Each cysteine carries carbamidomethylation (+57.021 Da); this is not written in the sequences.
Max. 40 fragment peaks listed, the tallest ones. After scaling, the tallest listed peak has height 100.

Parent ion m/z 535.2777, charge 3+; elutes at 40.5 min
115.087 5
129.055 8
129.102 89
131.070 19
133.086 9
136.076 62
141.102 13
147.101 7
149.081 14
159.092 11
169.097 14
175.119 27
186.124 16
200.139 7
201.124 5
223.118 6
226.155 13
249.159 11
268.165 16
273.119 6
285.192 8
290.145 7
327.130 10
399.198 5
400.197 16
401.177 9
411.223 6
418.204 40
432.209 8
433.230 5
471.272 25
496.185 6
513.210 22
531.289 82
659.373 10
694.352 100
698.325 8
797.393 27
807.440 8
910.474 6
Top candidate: RASRNPVESAM(ox)ELK
Confidence: low
Observed mass: 1602.811 Da
Interpreted peaks: 694.352 -> y6 | 471.272 -> b4 | 910.474 -> b8 | 129.102 -> y1-H2O

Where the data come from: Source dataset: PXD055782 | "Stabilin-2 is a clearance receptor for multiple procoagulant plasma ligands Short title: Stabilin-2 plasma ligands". Organism: Homo sapiens. Recorded for this sample: material: cultured cells incubated with human plasma; treatment: human plasma and biotin (TurboID proximity labeling); extract: streptavidin pull-down of biotinylated proteins. Digestion was done with trypsin. Fragmentation was carried out by HCD, with Q Exactive as the instrument.